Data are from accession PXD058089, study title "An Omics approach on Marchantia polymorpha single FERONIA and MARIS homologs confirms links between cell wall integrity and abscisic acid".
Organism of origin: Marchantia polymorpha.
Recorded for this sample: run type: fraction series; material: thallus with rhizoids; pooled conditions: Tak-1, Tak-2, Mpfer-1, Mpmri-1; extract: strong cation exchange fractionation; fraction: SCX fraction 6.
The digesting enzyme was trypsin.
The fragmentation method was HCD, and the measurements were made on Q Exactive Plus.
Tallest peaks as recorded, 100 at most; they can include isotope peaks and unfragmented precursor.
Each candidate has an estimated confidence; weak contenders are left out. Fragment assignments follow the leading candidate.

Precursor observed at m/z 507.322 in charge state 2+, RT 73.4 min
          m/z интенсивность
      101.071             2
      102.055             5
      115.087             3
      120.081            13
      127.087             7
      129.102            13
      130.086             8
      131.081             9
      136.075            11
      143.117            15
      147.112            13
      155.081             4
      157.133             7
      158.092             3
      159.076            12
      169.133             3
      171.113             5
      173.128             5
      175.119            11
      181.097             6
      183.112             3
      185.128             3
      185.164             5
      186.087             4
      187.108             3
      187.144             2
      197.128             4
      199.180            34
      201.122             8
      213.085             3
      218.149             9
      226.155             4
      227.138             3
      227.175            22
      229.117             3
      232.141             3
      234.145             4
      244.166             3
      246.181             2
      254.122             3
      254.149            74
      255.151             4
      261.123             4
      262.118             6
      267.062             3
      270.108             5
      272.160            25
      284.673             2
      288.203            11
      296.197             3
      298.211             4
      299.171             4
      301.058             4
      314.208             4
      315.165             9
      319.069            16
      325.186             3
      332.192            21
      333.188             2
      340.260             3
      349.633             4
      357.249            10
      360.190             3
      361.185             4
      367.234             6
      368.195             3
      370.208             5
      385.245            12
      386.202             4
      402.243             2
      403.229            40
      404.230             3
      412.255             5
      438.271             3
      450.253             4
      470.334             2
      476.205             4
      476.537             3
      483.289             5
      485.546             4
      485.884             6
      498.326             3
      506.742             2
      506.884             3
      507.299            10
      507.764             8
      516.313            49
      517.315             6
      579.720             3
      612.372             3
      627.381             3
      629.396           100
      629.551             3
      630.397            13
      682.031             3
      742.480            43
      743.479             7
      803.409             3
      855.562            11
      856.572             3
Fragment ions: 129.102 (y1-H2O); 130.086 (y1-NH3); 131.081 (a2); 147.112 (y1); 157.133 (internal LA-CO); 158.092 (internal AN-CO); 159.076 (b2); 185.128 (internal LA); 186.087 (internal AN); 199.180 (internal LI-CO); 201.122 (y2-NH3); 218.149 (y2); 227.175 (internal LI); 244.166 (a3); 254.149 (b3-H2O); 255.151 (b3-H2O 13C); 272.160 (b3); 296.197 (internal SLI-H2O); 298.211 (internal LLA); 299.171 (internal LAN); 314.208 (internal SLI); 315.165 (y3-NH3); 332.192 (y3); 340.260 (internal LIL); 357.249 (a4); 367.234 (b4-H2O); 370.208 (internal LANA); 385.245 (b4); 386.202 (y4-NH3); 403.229 (y4); 404.230 (y4 13C); 412.255 (internal LLAN); 470.334 (a5); 498.326 (b5); 516.313 (y5); 517.315 (y5 13C); 612.372 (y6-NH3); 629.396 (y6); 630.397 (y6 13C); 742.480 (y7); 743.479 (y7 13C); 855.562 (y8); 856.572 (y8 13C)
Leading candidate: ASLILLANAK (prob. 99%)
Modifications: none; Molecular formula: C46H84N12O13; Calculated mass: 1012.6281 Da; Residues whose order the peaks leave open: A1-S2